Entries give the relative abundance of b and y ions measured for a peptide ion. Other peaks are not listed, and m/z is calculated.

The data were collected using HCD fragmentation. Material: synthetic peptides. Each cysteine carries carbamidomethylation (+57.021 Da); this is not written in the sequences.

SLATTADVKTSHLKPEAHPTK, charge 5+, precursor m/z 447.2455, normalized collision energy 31
147.113	57	y1
185.108	3	y5³⁺
201.123	96	b2
241.640	4	y4²⁺
248.160	11	y2
272.160	10	b3
277.158	12	y5²⁺
345.213	96	y3
386.552	10	y10³⁺
390.206	41	y7²⁺
449.246	15	y12³⁺
482.272	31	y4
491.944	11	y13³⁺
510.795	7	y9²⁺
524.967	28	y14³⁺
553.309	18	y5
563.309	42	y15³⁺
579.325	10	y10²⁺
584.316	7	b17³⁺
586.988	67	y16³⁺
620.671	87	y17³⁺
622.841	16	y11²⁺
654.353	39	y18³⁺
662.353	23	b19³⁺
673.365	32	y12²⁺
737.412	42	y13²⁺
759.388	7	b8
779.405	100	y7
786.946	14	y14²⁺
844.460	22	y15²⁺
879.979	11	y16²⁺
907.500	15	y8
1020.584	6	y9

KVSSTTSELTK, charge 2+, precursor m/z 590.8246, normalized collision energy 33
147.113	29	y1
228.171	11	b2
248.160	39	y2
315.203	3	b3
361.245	23	y3
490.287	8	y4
577.319	12	y5
604.330	3	b6
678.367	8	y6
779.415	10	y7
820.405	21	b8
866.447	14	y8
933.489	15	b9
953.479	100	y9
1034.536	8	b10
1052.547	24	y10

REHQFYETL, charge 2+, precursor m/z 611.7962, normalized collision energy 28
132.102	14	y1
233.150	50	y2
276.138	17	b4²⁺
286.151	7	b2
349.672	46	b5²⁺
362.192	4	y3
423.210	21	b3
431.204	38	b6²⁺
495.725	100	b7²⁺
525.255	3	y4
546.249	52	b8²⁺
551.268	33	b4
672.324	2	y5
698.337	54	b5
800.383	1	y6
861.400	40	b6
937.441	2	y7
990.443	63	b7
1091.490	8	b8

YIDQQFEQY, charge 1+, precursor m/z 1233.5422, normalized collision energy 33
182.081	18	y1
277.155	100	b2
310.140	20	y2
392.182	79	b3
520.240	60	b4
586.251	12	y4
648.299	59	b5
795.367	19	b6
924.410	8	b7

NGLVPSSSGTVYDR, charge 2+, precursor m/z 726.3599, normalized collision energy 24
172.072	4	b2
175.119	1	y1
285.156	59	b3
290.146	1	y2
384.224	27	b4
453.209	1	y3
481.277	1	b5
534.751	14	y10²⁺
552.278	1	y4
584.286	8	y11²⁺
653.325	1	y5
655.341	1	b7
710.347	1	y6
742.373	1	b8
797.379	1	y7
884.411	1	y8
900.442	1	b10
971.443	2	y9
1068.496	100	y10
1167.564	11	y11
1280.648	1	y12

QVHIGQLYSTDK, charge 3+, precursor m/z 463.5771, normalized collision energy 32
147.113	30	y1
225.613	2	y4²⁺
228.134	1	b2
262.140	48	y2
268.153	7	b5²⁺
307.145	7	y5²⁺
332.182	5	b6²⁺
363.187	37	y3
363.687	1	y6²⁺
365.193	23	b3
388.724	1	b7²⁺
427.716	1	y7²⁺
450.219	100	y4
478.277	6	b4
535.299	29	b5
564.296	2	b10²⁺
581.299	3	y10²⁺
613.283	66	y5
630.833	1	y11²⁺
663.357	27	b6
726.367	16	y6
776.441	8	b7
854.425	1	y7
911.447	7	y8
1024.531	2	y9

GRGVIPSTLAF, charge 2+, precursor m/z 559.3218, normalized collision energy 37
166.086	81	y1
214.130	4	b2
237.123	40	y2
242.156	2	b5²⁺
271.151	2	b3
290.682	22	b6²⁺
334.198	1	b7²⁺
350.207	1	y3
370.220	14	b4
384.722	8	b8²⁺
441.264	2	b9²⁺
483.304	92	b5
580.357	2	b6
635.340	2	y6
667.389	14	b7
768.436	100	b8
881.520	19	b9
952.557	7	b10

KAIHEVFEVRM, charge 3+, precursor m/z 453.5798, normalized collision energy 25
150.058	5	y1
225.645	9	b4²⁺
290.166	40	b5²⁺
306.159	5	y2
339.700	44	b6²⁺
341.173	17	y5²⁺
390.707	6	y6²⁺
405.228	29	y3
413.235	10	b7²⁺
450.282	20	b4
455.229	2	y7²⁺
477.756	7	b8²⁺
523.758	15	y8²⁺
534.270	37	y4
579.325	20	b5
580.300	10	y9²⁺
615.819	37	y10²⁺
678.393	10	b6
681.339	100	y5
780.407	22	y6
909.450	8	y7

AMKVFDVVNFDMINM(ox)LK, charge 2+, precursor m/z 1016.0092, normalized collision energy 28
147.113	5	y1
203.085	2	b2
260.197	6	y2
331.180	28	b3
407.232	12	y3
430.248	100	b4
521.275	26	y4
577.317	34	b5
634.359	9	y5
692.344	38	b6
765.400	22	y6
791.412	44	b7
880.427	46	y7
886.414	6	b15²⁺
890.480	33	b8
914.970	41	y15²⁺
980.491	7	y16²⁺
1004.523	11	b9
1027.495	25	y8
1141.538	62	y9
1151.592	9	b10
1240.606	61	y10
1266.619	12	b11
1339.675	28	y11
1454.702	32	y12
1510.743	6	b13
1601.770	42	y13
1700.839	10	y14

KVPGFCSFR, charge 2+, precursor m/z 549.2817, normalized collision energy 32
175.119	3	y1
228.171	8	b2
322.187	1	y2
325.223	1	b3
358.663	1	y5²⁺
409.219	3	y3
435.700	100	y7²⁺
485.234	2	y8²⁺
569.250	6	y4
716.318	7	y5
773.340	17	y6
870.393	79	y7
969.461	4	y8

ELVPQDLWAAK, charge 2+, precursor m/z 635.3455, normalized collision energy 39
147.113	22	y1
218.150	22	y2
243.134	100	b2
289.187	25	y3
342.202	2	b3
352.192	2	y6²⁺
464.748	26	y8²⁺
475.266	31	y4
588.350	17	y5
703.377	23	y6
831.436	16	y7
928.489	44	y8
1027.557	2	y9

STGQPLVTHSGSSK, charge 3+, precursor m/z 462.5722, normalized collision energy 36
147.113	18	y1
161.092	69	y3²⁺
189.087	67	b2
234.145	14	y2
246.108	1	b3
301.648	7	y6²⁺
321.177	7	y3
352.172	12	y7²⁺
374.167	5	b4
378.198	18	y4
401.706	13	y8²⁺
458.248	13	y9²⁺
465.230	68	y5
506.775	56	y10²⁺
602.289	58	y6
703.337	100	y7
802.405	91	y8
915.489	41	y9
1012.542	46	y10

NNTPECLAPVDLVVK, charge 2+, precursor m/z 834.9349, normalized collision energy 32
147.113	8	y1
229.093	100	b2
246.181	16	y2
330.141	35	b3
345.250	7	y3
458.334	13	y4
556.236	1	b5
557.320	3	y10²⁺
573.361	8	y5
621.842	1	y11²⁺
670.368	41	y12²⁺
672.429	1	y6
720.892	13	y13²⁺
769.482	85	y7
829.351	1	b7
840.519	53	y8
900.388	1	b8
953.603	21	y9
1113.634	29	y10
1242.676	10	y11
1339.729	92	y12
1440.777	6	y13

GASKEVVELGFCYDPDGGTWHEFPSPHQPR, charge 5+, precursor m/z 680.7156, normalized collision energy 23
129.066	2	b2
175.119	2	y1
216.098	2	b3
272.172	5	y2
317.675	5	y5²⁺
400.230	3	y3
400.711	7	b8²⁺
409.717	7	y7²⁺
457.253	9	b9²⁺
473.230	2	y11³⁺
473.235	2	b5
483.251	6	y8²⁺
485.764	13	b10²⁺
537.289	2	y4
544.927	7	y14³⁺
547.773	2	y9²⁺
559.298	5	b11²⁺
572.304	9	b6
583.269	5	y15³⁺
615.620	100	y16³⁺
616.302	72	y10²⁺
634.342	7	y5
639.313	6	b12²⁺
653.963	35	y17³⁺
671.372	21	b7
708.317	27	y18³⁺
721.374	7	y6
761.661	46	y19³⁺
788.376	8	y13²⁺
800.415	47	b8
810.683	5	y20³⁺
816.887	15	y14²⁺
818.427	16	y7
829.691	7	y21³⁺
874.400	9	y15²⁺
913.499	17	b9
922.927	54	y16²⁺
965.495	8	y8
970.520	33	b10
980.440	23	y17²⁺
1061.972	11	y18²⁺
1117.589	9	b11
1141.987	4	y19²⁺